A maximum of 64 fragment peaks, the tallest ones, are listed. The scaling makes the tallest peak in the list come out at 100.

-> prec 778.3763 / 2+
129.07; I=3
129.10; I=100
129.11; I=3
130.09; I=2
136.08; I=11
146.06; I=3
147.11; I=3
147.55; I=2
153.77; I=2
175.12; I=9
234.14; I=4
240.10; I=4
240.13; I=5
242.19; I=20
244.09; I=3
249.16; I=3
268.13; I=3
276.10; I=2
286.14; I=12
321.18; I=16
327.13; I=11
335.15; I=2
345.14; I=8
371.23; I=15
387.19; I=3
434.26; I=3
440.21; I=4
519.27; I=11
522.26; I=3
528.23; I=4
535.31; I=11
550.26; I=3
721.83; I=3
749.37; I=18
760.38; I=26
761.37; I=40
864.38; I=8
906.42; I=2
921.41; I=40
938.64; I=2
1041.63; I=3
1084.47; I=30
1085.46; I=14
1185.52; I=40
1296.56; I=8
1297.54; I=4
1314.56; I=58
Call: IKETYGDTEAIC[Carbamidomethyl]R (prob. 0.99)
Formula: C65H106N18O24S | Error: +2.1 ppm | Intensity explained: 49% | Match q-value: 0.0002 | From protein: Plasma membrane calcium-transporting ATPase 2 (Atp2b2, Q9R0K7) | Protein positions: 46-58 | Measured neutral mass: 1554.738 Da | Stretches of unproven order: T8-E9, A10-I11
Fragment assignments: 1314.56 y11+, 1185.52 y10+, 921.41 y8+, 1084.47 y9+, 242.19 b2+, 749.37 y6+, 371.23 b3+, 519.27 y4+, 136.08 Imm-Y, 175.12 y1+, 1296.56 y11-H2O+, 864.38 y7+, 1297.54 y11-NH3+, 721.83 y12++, 522.26 int KETY, 129.11 Imm-R, 335.15 y2+

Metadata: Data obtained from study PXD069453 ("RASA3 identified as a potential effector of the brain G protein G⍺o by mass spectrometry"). The specimen is from Mus musculus. The sample: material: whole brain lysate immunoprecipitate; treatment: anti-Gαo IP, GTPγS; dose: 100 µM nucleotide; extract: gel plug in-gel tryptic digest. Protein cleavage by trypsin. The peptide ions were fragmented by HCD; the mass spectrometer was Q Exactive Plus.